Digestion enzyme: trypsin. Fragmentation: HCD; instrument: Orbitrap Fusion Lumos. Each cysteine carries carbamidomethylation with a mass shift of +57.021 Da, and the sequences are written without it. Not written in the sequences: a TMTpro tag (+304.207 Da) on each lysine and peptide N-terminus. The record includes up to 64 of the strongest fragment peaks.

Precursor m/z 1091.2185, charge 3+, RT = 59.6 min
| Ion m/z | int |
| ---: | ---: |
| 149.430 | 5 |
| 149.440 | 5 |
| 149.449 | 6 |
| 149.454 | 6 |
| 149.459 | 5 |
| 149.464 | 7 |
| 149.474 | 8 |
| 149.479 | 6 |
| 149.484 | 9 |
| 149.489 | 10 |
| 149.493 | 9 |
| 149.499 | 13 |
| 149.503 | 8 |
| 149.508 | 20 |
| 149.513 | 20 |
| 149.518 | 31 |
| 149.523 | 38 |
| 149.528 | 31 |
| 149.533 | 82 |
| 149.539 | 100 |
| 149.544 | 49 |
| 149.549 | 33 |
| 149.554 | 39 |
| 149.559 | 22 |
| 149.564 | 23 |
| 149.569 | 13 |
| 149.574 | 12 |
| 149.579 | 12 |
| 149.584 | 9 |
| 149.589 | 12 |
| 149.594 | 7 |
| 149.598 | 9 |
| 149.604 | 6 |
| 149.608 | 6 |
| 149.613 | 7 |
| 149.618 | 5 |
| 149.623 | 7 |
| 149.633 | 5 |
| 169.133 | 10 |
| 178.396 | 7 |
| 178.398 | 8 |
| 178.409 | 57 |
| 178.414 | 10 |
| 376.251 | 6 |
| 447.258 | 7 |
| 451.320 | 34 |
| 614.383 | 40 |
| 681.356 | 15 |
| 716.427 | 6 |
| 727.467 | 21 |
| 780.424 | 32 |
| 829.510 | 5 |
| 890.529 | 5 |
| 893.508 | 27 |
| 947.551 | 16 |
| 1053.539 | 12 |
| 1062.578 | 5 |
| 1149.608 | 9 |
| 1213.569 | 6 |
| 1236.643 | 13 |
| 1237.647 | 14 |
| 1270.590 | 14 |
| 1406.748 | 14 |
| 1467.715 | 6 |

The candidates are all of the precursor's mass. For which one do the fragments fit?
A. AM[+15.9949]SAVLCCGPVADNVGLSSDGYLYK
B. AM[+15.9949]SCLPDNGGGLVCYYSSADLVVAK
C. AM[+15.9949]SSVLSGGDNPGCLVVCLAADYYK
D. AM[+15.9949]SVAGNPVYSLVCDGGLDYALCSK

Candidate A. Counting the matched b and y ions gives 16 for A, 2 for B, 5 for C and 3 for D.

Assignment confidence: 99%
Ions assigned: 376.25 (b1+), 451.32 (y1+), 614.38 (y2+), 681.36 (b4+), 716.43 (b5-CH4SO+), 727.47 (y3+), 780.42 (b5+), 829.51 (b6-CH4SO+), 890.53 (y4+), 893.51 (b6+), 947.55 (y5+), 1053.54 (b7+), 1062.58 (y6+), 1149.61 (y7+), 1213.57 (b8+), 1236.64 (y8+), 1237.65 (y8+ isotope), 1270.59 (b9+), 1406.75 (y10+)